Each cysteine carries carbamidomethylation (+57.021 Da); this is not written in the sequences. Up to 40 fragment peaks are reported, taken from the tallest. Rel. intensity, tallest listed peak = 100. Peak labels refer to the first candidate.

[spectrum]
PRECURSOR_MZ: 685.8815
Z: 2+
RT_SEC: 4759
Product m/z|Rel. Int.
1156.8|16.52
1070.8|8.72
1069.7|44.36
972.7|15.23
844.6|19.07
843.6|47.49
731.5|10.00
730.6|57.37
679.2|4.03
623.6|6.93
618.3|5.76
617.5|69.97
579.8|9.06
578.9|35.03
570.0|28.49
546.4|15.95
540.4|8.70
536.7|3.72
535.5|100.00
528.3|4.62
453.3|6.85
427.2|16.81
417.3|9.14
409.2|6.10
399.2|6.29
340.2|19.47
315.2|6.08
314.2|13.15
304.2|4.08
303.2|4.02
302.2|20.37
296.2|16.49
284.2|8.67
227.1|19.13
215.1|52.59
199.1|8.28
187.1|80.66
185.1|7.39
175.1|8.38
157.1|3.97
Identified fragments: 175.1 -> y1; 304.2 -> y2; 417.3 -> y3; 546.4 -> y4; 617.5 -> y5; 730.6 -> y6; 843.6 -> y7; 972.7 -> y8; 1069.7 -> y9; 535.5 -> y9++; 1156.8 -> y10; 578.9 -> y10++; 215.1 -> b2; 302.2 -> b3; 570.0 -> y10-H2O++; 284.2 -> b3-H2O; 623.6 -> b6-H2O; 187.1 -> a2; 618.3 -> y5 13C; 731.5 -> y6 13C; 844.6 -> y7 13C; 1070.8 -> y9 13C
Candidate: TLSPEILAELER
Confidence: very strong, 99%
Modified residues: none; Monoisotopic mass: 1369.7453 Da; Error: +2.3 ppm; Share of listed intensity explained: 80%; Bonds covered: 10 of 11; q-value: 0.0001; Precursor neutral mass: 1369.748 Da; Residues whose order the peaks leave open: T1-L2

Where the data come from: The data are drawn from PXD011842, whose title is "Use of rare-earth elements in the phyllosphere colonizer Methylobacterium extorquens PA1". Organism: Methylorubrum extorquens PA1. Sample details: strain: PA1; material: bacterial cells. Digestion: trypsin. Recorded with HCD fragmentation (instrument: Orbitrap Fusion). Fragment masses are of low resolution, good to about 0.5 m/z.